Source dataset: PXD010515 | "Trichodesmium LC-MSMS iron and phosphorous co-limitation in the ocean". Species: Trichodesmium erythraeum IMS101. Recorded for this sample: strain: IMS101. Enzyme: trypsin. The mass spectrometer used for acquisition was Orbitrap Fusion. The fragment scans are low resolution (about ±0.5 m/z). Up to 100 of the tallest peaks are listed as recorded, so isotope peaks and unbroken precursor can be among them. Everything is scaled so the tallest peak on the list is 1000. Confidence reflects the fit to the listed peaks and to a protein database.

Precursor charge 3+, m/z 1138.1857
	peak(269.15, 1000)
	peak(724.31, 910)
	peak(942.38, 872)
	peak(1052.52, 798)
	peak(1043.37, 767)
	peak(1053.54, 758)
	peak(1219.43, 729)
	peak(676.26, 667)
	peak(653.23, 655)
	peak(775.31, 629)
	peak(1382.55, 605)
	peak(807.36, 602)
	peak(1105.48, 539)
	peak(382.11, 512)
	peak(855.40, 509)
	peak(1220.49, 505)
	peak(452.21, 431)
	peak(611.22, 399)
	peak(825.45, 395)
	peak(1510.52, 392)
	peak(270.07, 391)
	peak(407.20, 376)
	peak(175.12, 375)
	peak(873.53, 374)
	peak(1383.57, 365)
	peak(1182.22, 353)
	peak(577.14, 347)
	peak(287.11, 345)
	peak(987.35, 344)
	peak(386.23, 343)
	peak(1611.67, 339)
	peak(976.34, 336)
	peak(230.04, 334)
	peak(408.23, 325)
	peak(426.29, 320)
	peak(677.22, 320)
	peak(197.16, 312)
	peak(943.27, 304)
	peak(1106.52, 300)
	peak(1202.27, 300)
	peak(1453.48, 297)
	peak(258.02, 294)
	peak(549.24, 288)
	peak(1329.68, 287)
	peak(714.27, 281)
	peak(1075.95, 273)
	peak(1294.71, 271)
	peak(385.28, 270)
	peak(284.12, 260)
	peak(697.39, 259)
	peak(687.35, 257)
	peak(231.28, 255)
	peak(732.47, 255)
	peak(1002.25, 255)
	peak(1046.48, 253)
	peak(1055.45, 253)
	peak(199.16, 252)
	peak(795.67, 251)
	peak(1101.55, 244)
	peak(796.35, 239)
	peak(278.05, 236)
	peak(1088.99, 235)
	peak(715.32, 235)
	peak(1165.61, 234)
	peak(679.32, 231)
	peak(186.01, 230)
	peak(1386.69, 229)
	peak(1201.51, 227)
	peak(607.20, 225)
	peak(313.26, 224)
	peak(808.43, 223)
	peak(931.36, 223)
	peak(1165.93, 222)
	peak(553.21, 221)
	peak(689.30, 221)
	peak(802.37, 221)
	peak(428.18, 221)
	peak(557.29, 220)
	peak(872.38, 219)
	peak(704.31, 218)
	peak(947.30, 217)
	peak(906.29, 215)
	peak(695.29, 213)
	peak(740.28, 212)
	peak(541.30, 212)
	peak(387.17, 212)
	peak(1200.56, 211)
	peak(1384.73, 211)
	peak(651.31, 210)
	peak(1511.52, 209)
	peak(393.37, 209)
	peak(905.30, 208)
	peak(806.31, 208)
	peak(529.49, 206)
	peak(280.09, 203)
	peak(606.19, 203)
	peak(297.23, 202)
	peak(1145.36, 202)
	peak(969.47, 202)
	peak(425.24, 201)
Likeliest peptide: NATLPVTQPGDC[Carbamidomethyl]FVVMATGAYNYSMASNYNR - near certain, 99%
Precursor error: +0.9 ppm; Explained intensity: 34%; Backbone bonds with an ion: 16 of 30; Protein's organism: Trichodesmium erythraeum; Precursor neutral mass: 3411.535 Da; Order taken from the database: N1-A2, L4-T7, P9-A17, S27-N28, Y29-N30
Fragment ions:
  175.12 y1
  452.21 y3
  653.23 y5
  724.31 y6
  855.40 y7
  428.18 y7(2+)
  942.38 y8
  1105.48 y9
  553.21 y9(2+)
  1219.43 y10
  1382.55 y11
  1453.48 y12
  1510.52 y13
  1611.67 y14
  806.31 y14(2+)
  1294.71 y23(2+)
  186.01 b2
  287.11 b3
  697.39 b7
  825.45 b8
  549.24 y4-NH3
  1201.51 y10-H2O
  679.32 b7-H2O
  943.27 y8 iso1
  1106.52 y9 iso1
  1220.49 y10 iso1
  1383.57 y11 iso1
  1511.52 y13 iso1